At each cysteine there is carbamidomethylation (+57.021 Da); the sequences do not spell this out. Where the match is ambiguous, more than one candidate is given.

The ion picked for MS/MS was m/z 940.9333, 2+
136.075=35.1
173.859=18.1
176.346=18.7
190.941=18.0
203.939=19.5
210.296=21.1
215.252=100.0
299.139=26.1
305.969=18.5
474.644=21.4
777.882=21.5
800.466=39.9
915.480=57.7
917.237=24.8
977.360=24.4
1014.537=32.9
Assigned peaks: y7 = 800.466, y8 = 915.480, y14^2 = 777.882, a2 = 299.139, immonium Y = 136.075
Peptide matches: {"YYGGCEHVDVVENLAR": "60%"}
Measured neutral mass: 1879.852 Da

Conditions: Organism: Mycobacterium tuberculosis. Sample conditions: material: cells; medium: Middlebrook 7H9 with OADC; extract: whole-cell lysate, in-gel trypsin digest. Digestion protease: trypsin. Instrument = Q Exactive.